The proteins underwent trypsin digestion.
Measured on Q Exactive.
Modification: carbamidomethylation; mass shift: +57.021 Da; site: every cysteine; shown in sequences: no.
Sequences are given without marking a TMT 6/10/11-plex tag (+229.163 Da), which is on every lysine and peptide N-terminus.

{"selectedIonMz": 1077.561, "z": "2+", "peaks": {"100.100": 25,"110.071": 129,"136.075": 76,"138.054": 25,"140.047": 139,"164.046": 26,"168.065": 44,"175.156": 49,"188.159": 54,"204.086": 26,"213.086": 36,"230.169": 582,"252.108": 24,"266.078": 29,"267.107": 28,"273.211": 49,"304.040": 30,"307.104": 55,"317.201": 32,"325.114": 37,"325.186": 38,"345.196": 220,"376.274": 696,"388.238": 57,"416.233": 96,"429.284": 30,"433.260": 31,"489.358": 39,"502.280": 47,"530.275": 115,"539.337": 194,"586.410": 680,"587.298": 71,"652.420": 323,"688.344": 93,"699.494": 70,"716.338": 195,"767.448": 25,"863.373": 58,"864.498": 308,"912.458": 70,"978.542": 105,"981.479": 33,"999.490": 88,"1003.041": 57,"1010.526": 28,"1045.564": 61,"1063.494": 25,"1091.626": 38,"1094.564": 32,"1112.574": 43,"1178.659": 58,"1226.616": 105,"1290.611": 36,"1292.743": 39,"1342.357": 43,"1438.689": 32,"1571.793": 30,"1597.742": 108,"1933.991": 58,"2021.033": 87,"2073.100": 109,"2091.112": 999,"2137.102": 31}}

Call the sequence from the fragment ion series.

Precursor: m/z 1077.561; charge: 2+; neutral mass: 2153.107 Da.

y-ion series, C-terminus onward, starting at 19.018 (water plus a proton):
y1 376.274: +357.256 = K(+229.16)
y2 539.337: +163.063 = Y
y3 652.420: +113.083 = L/I
y4 767.448: +115.028 = D
y5 864.498: +97.050 = P
y6 978.542: +114.044 = N
y7 1091.626: +113.084 = L/I
y8 1178.659: +87.033 = S
Between the last y ion and the whole peptide (MH+): 975.46 = an unresolved gap

b ladder from the N-terminus, baseline proton = 1.007:
b1 345.196: +344.189 = D with the terminal +229.16
b2 416.233: +71.037 = A
b3 530.275: +114.042 = N
b4 587.298: +57.023 = G
b5 716.338: +129.040 = E
b6 863.373: +147.035 = M(+15.99)
b8 1063.494: +200.121 = a gap that may be L/I + S, or T + V (this step gives no order)
b10 1290.611: +227.117 = a gap that may be L/I + N, or Q + V (this step gives no order)

Across the two ladders, b 863.373 to the complement of y 1178.659: 113.09 = L/I

The peptide assignment is DANGEM[Oxidation]LSLNPDLYK, for which the calculated mass is 2153.108 Da. These steps cannot tell L from I.

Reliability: 99%
Annotation: 136.075 -> immonium Y, 213.086 -> int(PD), 230.169 -> tag ion, 317.201 -> a1, 325.186 -> int(LNP), 345.196 -> b1, 376.274 -> y1, 388.238 -> a2, 416.233 -> b2, 502.280 -> a3, 530.275 -> b3, 539.337 -> y2, 587.298 -> b4, 652.420 -> y3, 688.344 -> a5, 716.338 -> b5, 767.448 -> y4, 863.373 -> b6, 864.498 -> y5, 912.458 -> b7-64, 978.542 -> y6, 999.490 -> b8-64, 1045.564 -> parent-64(2+), 1063.494 -> b8, 1091.626 -> y7, 1112.574 -> b9-64, 1178.659 -> y8, 1226.616 -> b10-64, 1290.611 -> b10, 1438.689 -> b12-64